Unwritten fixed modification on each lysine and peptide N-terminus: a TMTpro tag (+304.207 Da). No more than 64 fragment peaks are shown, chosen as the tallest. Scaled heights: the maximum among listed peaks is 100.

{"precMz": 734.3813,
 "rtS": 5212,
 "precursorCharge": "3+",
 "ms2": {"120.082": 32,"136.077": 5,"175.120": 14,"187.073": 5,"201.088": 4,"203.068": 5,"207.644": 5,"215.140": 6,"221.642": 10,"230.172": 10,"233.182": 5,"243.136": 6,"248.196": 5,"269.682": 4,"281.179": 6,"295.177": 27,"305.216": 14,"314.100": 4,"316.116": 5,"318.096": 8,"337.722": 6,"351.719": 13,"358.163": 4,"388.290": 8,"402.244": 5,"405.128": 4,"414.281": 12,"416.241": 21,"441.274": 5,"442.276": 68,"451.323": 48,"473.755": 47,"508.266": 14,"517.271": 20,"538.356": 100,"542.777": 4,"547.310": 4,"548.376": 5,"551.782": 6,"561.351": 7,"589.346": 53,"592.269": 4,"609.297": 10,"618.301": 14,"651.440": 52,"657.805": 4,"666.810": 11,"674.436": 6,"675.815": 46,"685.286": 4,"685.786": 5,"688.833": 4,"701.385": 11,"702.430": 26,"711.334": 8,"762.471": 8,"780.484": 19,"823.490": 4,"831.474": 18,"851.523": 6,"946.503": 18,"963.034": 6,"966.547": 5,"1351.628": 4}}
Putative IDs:
1) HFLEDSSDDAELSK (confidence 99%)
PTMs: only the fixed ones
Precursor mass error: +3.4 ppm
Bonds covered: 12 of 13
Protein's organism: Mus musculus
Order not shown by the fragments: S7-D8
Peaks accounted for: {"y1 +K": 451.323, "y2 +S": 538.356, "y2++": 269.682, "y3 +L": 651.440, "y4 +E": 780.484, "y5 +A": 851.523, "y6 +D": 966.547, "b1 +H": 442.276, "b1++": 221.642, "b2 +F": 589.346, "b2++": 295.177, "b3 +L": 702.430, "b3++": 351.719, "b4 +E": 831.474, "b4++": 416.241, "b5 +D": 946.503, "b5++": 473.755, "b6++ +S": 517.271, "b8++ +SD": 618.301, "b9++ +D": 675.815, "b10++ +A": 711.334, "y4-H2O": 762.471, "b6-H2O++": 508.266, "b7-H2O++": 551.782, "b8-H2O++": 609.297, "b9-H2O++": 666.810, "a1": 414.281, "a2": 561.351, "a3": 674.436, "int. DA": 187.073, "int. AE": 201.088, "int. DS": 203.068, "int. LE-CO": 215.140, "int. LE": 243.136, "int. DAE": 316.116, "int. SDD": 318.096, "int. LED": 358.163, "int. DSSD": 405.128, "imm. F": 120.082, "whole tag": 305.216}

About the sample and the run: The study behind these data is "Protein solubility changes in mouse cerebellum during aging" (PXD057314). The sample comes from Mus musculus. The study examines how protein solubility in mouse cerebellum changes with age, profiling soluble and insoluble (insolubilome) tissue fractions. Samples were pooled in one 18-plex TMT set, and each run is one basic pH reverse phase fraction of that pooled mix. The protein sample was treated with trypsin for digestion. Data were collected with HCD fragmentation on Orbitrap Exploris 480.